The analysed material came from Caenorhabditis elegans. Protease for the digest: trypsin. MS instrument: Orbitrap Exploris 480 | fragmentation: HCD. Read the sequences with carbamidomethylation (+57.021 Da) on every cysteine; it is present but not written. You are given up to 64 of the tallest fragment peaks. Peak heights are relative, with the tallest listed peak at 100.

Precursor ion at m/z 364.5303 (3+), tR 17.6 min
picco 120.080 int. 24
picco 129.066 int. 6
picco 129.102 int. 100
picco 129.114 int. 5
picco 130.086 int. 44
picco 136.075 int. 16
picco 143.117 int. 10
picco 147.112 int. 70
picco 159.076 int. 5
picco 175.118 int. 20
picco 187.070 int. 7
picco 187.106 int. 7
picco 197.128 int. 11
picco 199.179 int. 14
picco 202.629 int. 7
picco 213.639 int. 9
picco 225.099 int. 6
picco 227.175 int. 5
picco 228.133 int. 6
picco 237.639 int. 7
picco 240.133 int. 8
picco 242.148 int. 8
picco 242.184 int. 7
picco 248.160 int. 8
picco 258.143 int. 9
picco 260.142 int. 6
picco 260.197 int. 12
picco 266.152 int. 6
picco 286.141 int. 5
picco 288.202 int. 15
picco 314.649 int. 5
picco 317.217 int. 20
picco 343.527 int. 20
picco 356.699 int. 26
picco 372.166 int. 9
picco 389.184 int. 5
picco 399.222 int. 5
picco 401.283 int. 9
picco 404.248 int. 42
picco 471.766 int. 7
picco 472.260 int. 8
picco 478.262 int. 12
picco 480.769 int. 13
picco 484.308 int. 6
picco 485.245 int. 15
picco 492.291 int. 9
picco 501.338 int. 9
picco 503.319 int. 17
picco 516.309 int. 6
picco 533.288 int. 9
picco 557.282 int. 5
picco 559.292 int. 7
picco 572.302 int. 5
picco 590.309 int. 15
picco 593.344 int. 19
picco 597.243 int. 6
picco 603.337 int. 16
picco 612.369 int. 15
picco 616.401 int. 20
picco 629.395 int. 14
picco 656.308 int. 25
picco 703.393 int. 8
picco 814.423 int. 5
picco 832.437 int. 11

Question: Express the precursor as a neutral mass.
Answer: M = (m/z − 1.00728) × 3 = 1090.569 Da.

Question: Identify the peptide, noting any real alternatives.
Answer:
- MKELGESGLK | 99%

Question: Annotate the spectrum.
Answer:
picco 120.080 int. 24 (unknown)
picco 129.066 int. 6 (unknown)
picco 129.102 int. 100 (y1-H2O)
picco 129.114 int. 5 (unknown)
picco 130.086 int. 44 (y1-NH3)
picco 136.075 int. 16 (unknown)
picco 143.117 int. 10 (unknown)
picco 147.112 int. 70 (y1)
picco 159.076 int. 5 (unknown)
picco 175.118 int. 20 (unknown)
picco 187.070 int. 7 (unknown)
picco 187.106 int. 7 (unknown)
picco 197.128 int. 11 (unknown)
picco 199.179 int. 14 (unknown)
picco 202.629 int. 7 (y4^2)
picco 213.639 int. 9 (unknown)
picco 225.099 int. 6 (unknown)
picco 227.175 int. 5 (unknown)
picco 228.133 int. 6 (unknown)
picco 237.639 int. 7 (unknown)
picco 240.133 int. 8 (unknown)
picco 242.148 int. 8 (unknown)
picco 242.184 int. 7 (y2-H2O)
picco 248.160 int. 8 (unknown)
picco 258.143 int. 9 (y5-H2O^2)
picco 260.142 int. 6 (b2)
picco 260.197 int. 12 (y2)
picco 266.152 int. 6 (unknown)
picco 286.141 int. 5 (unknown)
picco 288.202 int. 15 (unknown)
picco 314.649 int. 5 (unknown)
picco 317.217 int. 20 (y3)
picco 343.527 int. 20 (unknown)
picco 356.699 int. 26 (unknown)
picco 372.166 int. 9 (unknown)
picco 389.184 int. 5 (b3)
picco 399.222 int. 5 (unknown)
picco 401.283 int. 9 (unknown)
picco 404.248 int. 42 (y4)
picco 471.766 int. 7 (y9-H2O^2)
picco 472.260 int. 8 (y9-NH3^2)
picco 478.262 int. 12 (unknown)
picco 480.769 int. 13 (y9^2)
picco 484.308 int. 6 (unknown)
picco 485.245 int. 15 (b4-NH3)
picco 492.291 int. 9 (unknown)
picco 501.338 int. 9 (unknown)
picco 503.319 int. 17 (unknown)
picco 516.309 int. 6 (unknown)
picco 533.288 int. 9 (y5)
picco 557.282 int. 5 (unknown)
picco 559.292 int. 7 (b5)
picco 572.302 int. 5 (y6-H2O)
picco 590.309 int. 15 (y6)
picco 593.344 int. 19 (unknown)
picco 597.243 int. 6 (unknown)
picco 603.337 int. 16 (unknown)
picco 612.369 int. 15 (unknown)
picco 616.401 int. 20 (unknown)
picco 629.395 int. 14 (unknown)
picco 656.308 int. 25 (unknown)
picco 703.393 int. 8 (y7)
picco 814.423 int. 5 (y8-H2O)
picco 832.437 int. 11 (y8)

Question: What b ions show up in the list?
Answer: b2, b3 and b5.

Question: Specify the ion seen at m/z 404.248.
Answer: mz=404.248; ion=y4; description=the last 4 residues (SGLK), charge 1+